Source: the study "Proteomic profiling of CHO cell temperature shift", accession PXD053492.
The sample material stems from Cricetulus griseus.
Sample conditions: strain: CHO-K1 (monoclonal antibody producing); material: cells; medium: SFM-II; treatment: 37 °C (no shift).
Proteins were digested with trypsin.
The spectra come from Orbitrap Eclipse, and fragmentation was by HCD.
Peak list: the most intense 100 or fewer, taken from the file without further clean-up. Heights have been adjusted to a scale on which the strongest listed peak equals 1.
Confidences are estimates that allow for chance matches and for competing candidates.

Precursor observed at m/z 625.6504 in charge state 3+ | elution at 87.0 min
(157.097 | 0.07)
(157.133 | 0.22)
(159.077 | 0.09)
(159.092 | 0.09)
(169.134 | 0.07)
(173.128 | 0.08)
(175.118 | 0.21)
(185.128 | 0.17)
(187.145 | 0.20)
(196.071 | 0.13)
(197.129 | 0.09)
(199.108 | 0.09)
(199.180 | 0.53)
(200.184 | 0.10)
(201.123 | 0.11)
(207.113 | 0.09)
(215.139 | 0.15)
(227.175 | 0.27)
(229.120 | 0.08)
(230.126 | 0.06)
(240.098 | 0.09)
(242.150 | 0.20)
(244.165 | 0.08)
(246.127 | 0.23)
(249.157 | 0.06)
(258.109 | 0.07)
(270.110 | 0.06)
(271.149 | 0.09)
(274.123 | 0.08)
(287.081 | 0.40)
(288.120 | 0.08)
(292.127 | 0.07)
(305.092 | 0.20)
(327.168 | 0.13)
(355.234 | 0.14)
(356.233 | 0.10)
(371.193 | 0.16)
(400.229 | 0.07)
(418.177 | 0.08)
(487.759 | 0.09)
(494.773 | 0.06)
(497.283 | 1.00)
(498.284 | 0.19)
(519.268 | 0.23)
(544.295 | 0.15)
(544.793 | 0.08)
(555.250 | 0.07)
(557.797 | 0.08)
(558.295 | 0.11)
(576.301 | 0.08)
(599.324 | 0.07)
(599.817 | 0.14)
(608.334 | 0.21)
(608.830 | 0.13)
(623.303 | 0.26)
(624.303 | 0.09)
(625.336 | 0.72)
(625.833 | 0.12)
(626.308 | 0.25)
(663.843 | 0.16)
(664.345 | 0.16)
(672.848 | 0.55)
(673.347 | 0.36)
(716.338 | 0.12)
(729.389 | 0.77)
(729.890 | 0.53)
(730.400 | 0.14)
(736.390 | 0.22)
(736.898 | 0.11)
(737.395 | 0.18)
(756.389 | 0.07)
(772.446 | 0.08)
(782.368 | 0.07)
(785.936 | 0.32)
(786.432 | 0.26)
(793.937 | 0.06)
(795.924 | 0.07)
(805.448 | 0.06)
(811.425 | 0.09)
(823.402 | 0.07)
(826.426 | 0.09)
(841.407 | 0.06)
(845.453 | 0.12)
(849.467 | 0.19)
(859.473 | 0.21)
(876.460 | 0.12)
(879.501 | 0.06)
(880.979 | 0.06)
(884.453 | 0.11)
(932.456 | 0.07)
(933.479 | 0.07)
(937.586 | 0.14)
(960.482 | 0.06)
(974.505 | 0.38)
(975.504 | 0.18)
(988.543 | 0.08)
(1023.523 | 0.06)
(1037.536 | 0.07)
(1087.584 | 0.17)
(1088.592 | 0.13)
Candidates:
  GSC[Carbamidomethyl]LLEQIDSFKPPQR (confidence 99%)
Modified residues: carbamidomethylation on C3
Chemical formula: C81H131N23O26S
Monoisotopic mass: 1873.9356 Da
Error: -3.3 ppm
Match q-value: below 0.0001
Taxon: Cricetulus griseus
Neutral mass: 1873.929 Da
Ions assigned: y1 = 175.118, b3-H2O = 287.081, b3 = 305.092, internal LEQ = 371.193, y3 = 400.229, b4 = 418.177, y8 2+ = 487.759, y4 = 497.283, y4 isotope = 498.284, y9 2+ = 544.295, y9 2+ isotope = 544.793, y10-H2O 2+ = 599.324, y10-NH3 2+ = 599.817, y10 2+ = 608.334, y11-H2O 2+ = 663.843, y11-H2O 2+ isotope = 664.345, y11 2+ = 672.848, y11 2+ isotope = 673.347, y12 2+ = 729.389, y12 2+ isotope = 729.890, y6 = 772.446, y13 2+ = 785.936, y13 2+ isotope = 786.432, y7 = 859.473, y8 = 974.505, y8 isotope = 975.504, y9 = 1087.584, y9 isotope = 1088.592